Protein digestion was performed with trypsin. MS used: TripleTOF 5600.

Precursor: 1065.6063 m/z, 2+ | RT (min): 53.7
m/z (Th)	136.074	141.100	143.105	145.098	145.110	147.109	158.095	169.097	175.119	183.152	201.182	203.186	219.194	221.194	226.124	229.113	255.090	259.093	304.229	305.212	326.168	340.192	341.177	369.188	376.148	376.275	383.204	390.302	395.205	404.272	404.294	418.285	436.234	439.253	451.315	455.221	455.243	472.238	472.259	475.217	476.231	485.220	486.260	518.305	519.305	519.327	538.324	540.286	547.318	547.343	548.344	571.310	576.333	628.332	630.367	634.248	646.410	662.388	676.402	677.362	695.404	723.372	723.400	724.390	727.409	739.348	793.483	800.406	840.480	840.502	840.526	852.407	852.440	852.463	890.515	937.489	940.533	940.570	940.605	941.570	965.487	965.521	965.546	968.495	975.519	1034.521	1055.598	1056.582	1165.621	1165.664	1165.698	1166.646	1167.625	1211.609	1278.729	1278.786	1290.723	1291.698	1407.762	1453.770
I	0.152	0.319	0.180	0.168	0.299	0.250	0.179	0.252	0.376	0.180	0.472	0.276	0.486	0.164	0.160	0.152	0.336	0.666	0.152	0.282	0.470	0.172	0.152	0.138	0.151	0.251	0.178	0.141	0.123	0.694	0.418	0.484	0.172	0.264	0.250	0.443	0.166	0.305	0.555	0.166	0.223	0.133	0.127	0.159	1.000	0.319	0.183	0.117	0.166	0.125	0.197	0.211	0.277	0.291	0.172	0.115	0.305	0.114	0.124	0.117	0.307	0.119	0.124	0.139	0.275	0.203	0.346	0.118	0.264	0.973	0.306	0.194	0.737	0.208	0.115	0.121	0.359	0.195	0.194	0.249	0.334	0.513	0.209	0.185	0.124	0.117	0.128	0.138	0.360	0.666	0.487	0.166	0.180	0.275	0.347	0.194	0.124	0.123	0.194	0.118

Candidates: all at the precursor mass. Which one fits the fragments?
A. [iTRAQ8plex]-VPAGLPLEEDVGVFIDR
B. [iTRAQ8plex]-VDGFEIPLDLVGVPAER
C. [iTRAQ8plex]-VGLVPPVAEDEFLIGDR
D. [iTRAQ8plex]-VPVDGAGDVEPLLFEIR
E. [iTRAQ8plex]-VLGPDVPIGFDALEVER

[iTRAQ8plex]-VDGFEIPLDLVGVPAER, labeled B. Totals of matched b and y ions: 1 for A, 14 for B, 1 for C, 2 for D and 1 for E.

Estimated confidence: confident, 99%
Ion assignments: 519.305 = b2; 840.502 = y8; 852.440 = b5; 1165.664 = y11; 472.259 = y4; 965.521 = b6; 326.168 = PLD internal; 455.221 = y4-NH3; 175.119 = y1; 1278.729 = y12; 695.404 = y13-H2O++; 628.332 = y6; 305.212 = intact tag; 576.333 = b3; 727.409 = y7; 439.253 = IPLD internal; 571.310 = y5; 548.344 = a3; 1407.762 = y13; 538.324 = PLDLV internal; 158.095 = y1-NH3; 1056.582 = precursor-H2O++; 723.400 = b4